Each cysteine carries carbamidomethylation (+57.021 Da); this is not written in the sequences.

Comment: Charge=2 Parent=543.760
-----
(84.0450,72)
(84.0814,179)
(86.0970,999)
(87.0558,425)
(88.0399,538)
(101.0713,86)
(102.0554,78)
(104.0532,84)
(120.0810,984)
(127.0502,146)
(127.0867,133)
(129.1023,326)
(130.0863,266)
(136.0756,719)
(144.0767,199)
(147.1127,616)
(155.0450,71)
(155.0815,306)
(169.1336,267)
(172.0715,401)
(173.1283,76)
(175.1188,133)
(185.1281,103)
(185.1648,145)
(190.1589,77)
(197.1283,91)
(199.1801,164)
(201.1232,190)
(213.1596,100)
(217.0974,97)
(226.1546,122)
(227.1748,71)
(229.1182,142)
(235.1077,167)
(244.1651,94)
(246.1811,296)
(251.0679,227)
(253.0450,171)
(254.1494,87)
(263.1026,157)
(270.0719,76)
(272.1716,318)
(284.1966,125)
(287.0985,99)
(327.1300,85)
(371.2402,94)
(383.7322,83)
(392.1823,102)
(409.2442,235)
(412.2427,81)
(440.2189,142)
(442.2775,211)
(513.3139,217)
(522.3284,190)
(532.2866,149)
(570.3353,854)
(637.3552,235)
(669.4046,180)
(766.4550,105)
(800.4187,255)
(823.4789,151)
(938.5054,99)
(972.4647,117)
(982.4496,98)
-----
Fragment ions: L/I immonium = 86.10, Y immonium = 136.08, y1+ = 147.11, D immonium = 88.04, a1+ = 87.06, b2+ = 172.07, y1-H2O+ = 129.10, y2+ = 246.18, y1-NH3+ = 130.09, y6+ = 800.42, y3+ = 409.24, y5+ = 637.36, a2+ = 144.08, y4+ = 522.33, K-NH3 immonium = 84.08, y8+ = 972.46, int. YDL = 392.18, b3+ = 287.10, b3-NH3+ = 270.07, b2-NH3+ = 155.05
Proposed sequence: NGDYDLYVK
Estimated confidence: confident
Could also be: none close
Bonds covered: 8 of 8 | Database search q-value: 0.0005 | From protein: Uncharacterized protein (PLOB_00033685, A0ABN8NZZ9) | Protein positions: 559-567 | Species: Porites lobata | Observed mass: 1085.505 Da | Peptide ends: one end was not made by the enzyme | Order not fixed by the main ion series: none

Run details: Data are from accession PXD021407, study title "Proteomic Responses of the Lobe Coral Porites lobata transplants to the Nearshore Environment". Species of origin: Porites lobata. Coral host S9 fraction in 6 M urea, centrifuged to remove zooxanthellae; reduced, alkylated, trypsin-digested; nanoLC C18 (5-35% acetonitrile, 90 min) on Q Exactive, top-20 DDA, triplicate injections, QC every 5th injection. Conditions of this sample: material: coral fragment; extract: host S9 post-mitochondrial protein fraction, tryptic digest. Proteins were digested with trypsin. The instrument was Q Exactive, and the fragmentation method was HCD.